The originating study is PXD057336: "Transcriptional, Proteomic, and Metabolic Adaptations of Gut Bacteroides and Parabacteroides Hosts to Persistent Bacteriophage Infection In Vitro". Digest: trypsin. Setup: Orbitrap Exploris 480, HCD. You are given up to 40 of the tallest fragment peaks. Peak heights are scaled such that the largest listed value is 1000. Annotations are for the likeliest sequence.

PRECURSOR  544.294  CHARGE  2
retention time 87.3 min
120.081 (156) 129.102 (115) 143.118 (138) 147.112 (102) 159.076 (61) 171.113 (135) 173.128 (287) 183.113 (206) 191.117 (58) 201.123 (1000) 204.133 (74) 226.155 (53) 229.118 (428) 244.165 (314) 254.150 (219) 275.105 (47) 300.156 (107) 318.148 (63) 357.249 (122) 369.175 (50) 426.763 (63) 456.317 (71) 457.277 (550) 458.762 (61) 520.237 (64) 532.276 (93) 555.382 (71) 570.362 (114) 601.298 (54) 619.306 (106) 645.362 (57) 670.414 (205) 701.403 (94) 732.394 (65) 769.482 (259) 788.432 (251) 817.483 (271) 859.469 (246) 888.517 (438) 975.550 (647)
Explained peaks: y1 +K = 147.112, y2 +G = 204.133, y5 +PGV = 457.277, y6 +I = 570.362, y7 +M = 701.403, y8 +S = 788.432, y9 +A = 859.469, b2 +DL = 229.118, b3 +A = 300.156, y1-H2O = 129.102, b4-H2O = 369.175, a2 = 201.123, int AS = 159.076, int PGV = 254.150
Match: DLASMIPGVGK 99%
PTMs: none; Explained intensity: 45%; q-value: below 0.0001; Neutral mass: 1086.573 Da; Residues whose order the peaks leave open: D1-L2, P7-V9
Another precursor seems to contribute: ISAFDVVLPK, charge 2, m/z 544.82; its peaks: y2 = 244.165, y3 = 357.249, y4 = 456.317, y5 = 555.382, y6 = 670.414, b7 = 732.394, y7 = 817.483, y8 = 888.517, y9 = 975.550